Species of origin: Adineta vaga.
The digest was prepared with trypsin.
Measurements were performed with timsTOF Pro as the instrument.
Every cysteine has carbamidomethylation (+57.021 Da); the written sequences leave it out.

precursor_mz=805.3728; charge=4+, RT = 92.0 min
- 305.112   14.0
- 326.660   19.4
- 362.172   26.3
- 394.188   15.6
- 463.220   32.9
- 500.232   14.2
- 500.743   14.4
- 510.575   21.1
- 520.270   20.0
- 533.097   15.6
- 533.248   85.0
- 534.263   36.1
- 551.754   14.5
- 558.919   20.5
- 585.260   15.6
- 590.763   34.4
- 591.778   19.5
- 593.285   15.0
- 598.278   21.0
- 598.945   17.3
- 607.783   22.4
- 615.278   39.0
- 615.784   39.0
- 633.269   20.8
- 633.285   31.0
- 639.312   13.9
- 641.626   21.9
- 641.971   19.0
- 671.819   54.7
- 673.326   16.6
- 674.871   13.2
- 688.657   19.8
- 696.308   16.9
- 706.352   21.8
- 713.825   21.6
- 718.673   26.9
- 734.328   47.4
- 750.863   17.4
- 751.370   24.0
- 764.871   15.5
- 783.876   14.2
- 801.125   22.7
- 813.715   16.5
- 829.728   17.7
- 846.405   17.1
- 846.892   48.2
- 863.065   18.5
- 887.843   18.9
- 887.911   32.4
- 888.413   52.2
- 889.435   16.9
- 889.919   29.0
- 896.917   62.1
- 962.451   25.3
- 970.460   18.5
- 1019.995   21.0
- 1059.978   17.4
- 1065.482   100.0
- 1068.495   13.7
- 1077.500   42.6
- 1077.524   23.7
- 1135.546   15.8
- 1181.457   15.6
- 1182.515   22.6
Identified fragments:
y(5)	633.285
y(6)	734.328
y(9)	1065.482
y(9)++	533.248
y(10)++	590.763
y(12)++	713.825
y(17)++	1059.978
b(8)++	500.232
b(10)++	615.278
b(11)++	671.819
b(12)++	764.871
b(13)++	846.405
b(14)++	896.917
b(14)+++	598.278
b(15)++	970.460
b(16)++	1019.995
b(17)++	1077.500
b(17)+++	718.673
y(7)-H2O++	394.188
b(14)-H2O++	887.911
b(14)-NH3++	888.413
b(17)-H2O++	1068.495
prec-NH3++++	801.125
FVD internal	362.172
TFVD internal	463.220
b(10)++ isotope	615.784
Peptide candidates:
#1 QREHEATFTEIWYTFVDPYATDVDER (prob. 90%)
PTMs: none; Theoretical neutral mass: 3217.4629 Da; Precursor mass error: -0.2 ppm; Intensity explained: 55%